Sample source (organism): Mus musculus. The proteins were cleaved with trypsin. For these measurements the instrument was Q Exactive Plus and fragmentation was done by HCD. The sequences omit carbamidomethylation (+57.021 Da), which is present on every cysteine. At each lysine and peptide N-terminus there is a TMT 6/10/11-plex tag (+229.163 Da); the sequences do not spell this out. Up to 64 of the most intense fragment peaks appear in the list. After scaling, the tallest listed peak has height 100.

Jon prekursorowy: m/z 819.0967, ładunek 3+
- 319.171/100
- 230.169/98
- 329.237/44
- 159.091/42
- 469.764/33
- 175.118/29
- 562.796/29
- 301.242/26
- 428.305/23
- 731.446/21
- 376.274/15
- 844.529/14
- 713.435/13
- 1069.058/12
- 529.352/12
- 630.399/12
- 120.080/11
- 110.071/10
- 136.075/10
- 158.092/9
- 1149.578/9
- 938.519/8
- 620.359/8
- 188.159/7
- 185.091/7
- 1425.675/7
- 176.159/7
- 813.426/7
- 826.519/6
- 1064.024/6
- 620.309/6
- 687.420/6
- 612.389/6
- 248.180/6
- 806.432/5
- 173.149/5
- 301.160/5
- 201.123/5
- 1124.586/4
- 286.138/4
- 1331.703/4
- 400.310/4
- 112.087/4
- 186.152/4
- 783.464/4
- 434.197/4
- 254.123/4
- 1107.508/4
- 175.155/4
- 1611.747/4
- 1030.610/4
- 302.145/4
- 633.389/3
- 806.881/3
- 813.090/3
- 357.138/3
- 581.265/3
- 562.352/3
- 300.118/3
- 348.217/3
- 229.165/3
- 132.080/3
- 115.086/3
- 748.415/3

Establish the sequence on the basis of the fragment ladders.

With a charge of 3+, the precursor at m/z 819.0967 amounts to 2454.268 Da as a neutral molecule.

y ions: C-terminus first, starting mass water plus a proton (19.018):
y1 175.118: +156.100 = R
y3 319.171: +144.053 = tentatively G + S, order unknown
y4 434.197: +115.026 = D
y5 581.265: +147.068 = F
y6 938.519: +357.254 = K(+229.16)
y? 1124.586: +186.067 = tentatively W, or A + D, or E + G, order unknown
y? 1425.675: +301.089 = tentatively D + W, order unknown
y? 1611.747: +186.072 = W
Last y ion to whole peptide (MH+): 843.53 = residues left unassigned

b ions in order from the N-terminus, measured from a proton (1.007):
b1 329.237: +328.230 = V with the terminal +229.16
b2 428.305: +99.068 = V
b3 529.352: +101.047 = T
b4 630.399: +101.047 = T
b5 731.446: +101.047 = T
b6 844.529: +113.083 = L/I
b7 1030.610: +186.081 = W
b? 1331.703: +301.093 = tentatively D + W, order unknown

Combined: VVTTTLW(301.093 Da)(186.067 Da)KFD(144.053 Da)R. These steps give only the mass of each gap. Any L could be I.

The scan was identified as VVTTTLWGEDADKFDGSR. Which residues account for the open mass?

301.093 = GED (calculated 301.091)
186.067 = AD (calculated 186.064)
144.053 = GS (calculated 144.053)
Its calculated mass is 2454.280 Da, and the precursor gives 2454.268.

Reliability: confident
Fragment annotation: imm R-NH3 = 112.087, imm F = 120.080, y1-NH3+ = 158.092, imm W = 159.091, y1+ = 175.118, int. VT = 201.123, whole tag = 230.169, y3-H2O+ = 301.160, a1+ = 301.242, y3-NH3+ = 302.145, y3+ = 319.171, b1+ = 329.237, a2+ = 400.310, b2+ = 428.305, y4+ = 434.197, y6++ = 469.764, b3+ = 529.352, y8++ = 562.796, y5+ = 581.265, b4-H2O+ = 612.389, y9++ = 620.309, int. DKF = 620.359, b4+ = 630.399, b5-H2O+ = 713.435, b5+ = 731.446, precursor-H2O+++ = 813.090, precursor-NH3+++ = 813.426, b6-H2O+ = 826.519, b6+ = 844.529, y6+ = 938.519, b7+ = 1030.610, y17++ = 1064.024, b15++ = 1069.058, y8+ = 1124.586, b10+ = 1331.703, y11+ = 1425.675, y12+ = 1611.747